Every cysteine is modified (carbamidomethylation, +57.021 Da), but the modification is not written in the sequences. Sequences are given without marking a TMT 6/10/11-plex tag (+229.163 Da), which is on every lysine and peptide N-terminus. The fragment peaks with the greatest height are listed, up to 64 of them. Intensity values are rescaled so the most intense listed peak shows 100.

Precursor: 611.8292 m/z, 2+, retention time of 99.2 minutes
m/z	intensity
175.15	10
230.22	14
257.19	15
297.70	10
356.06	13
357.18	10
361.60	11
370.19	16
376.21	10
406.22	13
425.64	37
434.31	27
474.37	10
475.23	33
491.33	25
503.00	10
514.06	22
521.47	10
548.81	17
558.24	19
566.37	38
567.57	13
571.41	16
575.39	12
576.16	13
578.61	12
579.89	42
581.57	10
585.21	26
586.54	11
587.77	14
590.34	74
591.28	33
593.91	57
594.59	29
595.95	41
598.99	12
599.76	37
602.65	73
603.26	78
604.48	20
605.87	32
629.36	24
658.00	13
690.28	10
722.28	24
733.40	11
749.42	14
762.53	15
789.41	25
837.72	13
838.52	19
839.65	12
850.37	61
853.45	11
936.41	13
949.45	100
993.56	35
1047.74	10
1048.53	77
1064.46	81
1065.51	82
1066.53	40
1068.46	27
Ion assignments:
- 175.15: y(1)
- 629.36: y(5)
- 789.41: y(6)
- 936.41: y(7)
- 434.31: b(2)
- 722.28: b(4)
- 850.37: b(5)
- 949.45: b(6)
- 1048.53: b(7)
- 257.19: y(2)-NH3
- 406.22: a(2)
- 566.37: a(3)
- 603.26: p-H2O++
Best candidate: GFCQQVVR, probability 0.99
Modified residues: only the fixed ones | Formula: C50[13C]4H88N15[15N]O14S | Theoretical neutral mass: 1221.6491 Da | Matched intensity: 29% | Bond coverage: 7 of 7 | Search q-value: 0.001 | Species: Rattus norvegicus | Specificity: one end was not made by the enzyme

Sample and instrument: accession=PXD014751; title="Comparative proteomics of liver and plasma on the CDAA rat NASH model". Species: Rattus norvegicus. Rats were fed a choline-deficient L-amino acid-defined (CDAA) diet with cholesterol to induce NASH or a choline-supplemented (CSAA) control diet, and liver and plasma were profiled by TMT proteomics at 12 weeks to find fibrosis-predictive plasma biomarkers. Healthy and diseased animals were distributed equally across TMT plexes, and the results were integrated with liver RNA-Seq and histology. Sample details: strain: Han Wistar (RjHan:WI); time: 12 weeks on diet; diet: CDAA and CSAA animals mixed in one TMT plex. Proteins were cut into peptides with trypsin. Peptides were fragmented with CID and the spectra were recorded on Orbitrap Fusion Lumos. Fragments were measured at unit resolution, so match them within 0.5 m/z.